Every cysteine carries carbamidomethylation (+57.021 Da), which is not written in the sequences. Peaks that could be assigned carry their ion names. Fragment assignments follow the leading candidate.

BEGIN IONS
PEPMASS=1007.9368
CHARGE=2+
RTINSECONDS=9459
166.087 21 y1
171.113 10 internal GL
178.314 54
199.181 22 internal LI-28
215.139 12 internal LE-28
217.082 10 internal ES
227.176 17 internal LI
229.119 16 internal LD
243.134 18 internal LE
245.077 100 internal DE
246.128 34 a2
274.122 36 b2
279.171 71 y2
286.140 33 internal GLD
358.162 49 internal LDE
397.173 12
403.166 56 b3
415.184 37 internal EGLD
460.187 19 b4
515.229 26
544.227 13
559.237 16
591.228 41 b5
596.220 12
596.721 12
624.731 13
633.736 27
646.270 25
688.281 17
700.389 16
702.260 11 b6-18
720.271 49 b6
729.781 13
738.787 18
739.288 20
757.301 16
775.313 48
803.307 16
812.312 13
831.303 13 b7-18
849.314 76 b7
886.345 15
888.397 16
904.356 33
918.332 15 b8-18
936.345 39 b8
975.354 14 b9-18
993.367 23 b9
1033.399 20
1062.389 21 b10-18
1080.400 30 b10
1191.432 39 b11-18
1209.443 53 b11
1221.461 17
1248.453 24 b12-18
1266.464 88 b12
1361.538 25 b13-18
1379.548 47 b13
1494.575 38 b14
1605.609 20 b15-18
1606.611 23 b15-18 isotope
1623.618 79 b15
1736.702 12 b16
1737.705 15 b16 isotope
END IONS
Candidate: CLEGMEESGSEGLDELIF
Estimated probability: 99%
Mods: only the fixed ones
Monoisotopic mass: 2013.8547 Da
Precursor mass error: +2.1 ppm
Explained intensity: 73%
Backbone bonds with an ion: 16 of 17
Organism: Homo sapiens
Precursor neutral mass: 2013.859 Da
Order taken from the database: C1-L2

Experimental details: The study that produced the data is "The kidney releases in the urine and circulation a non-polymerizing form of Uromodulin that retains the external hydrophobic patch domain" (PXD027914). In terms of species, the sample is from Homo sapiens. The protein sample was treated with chymotrypsin for digestion. Fragmentation was done with HCD.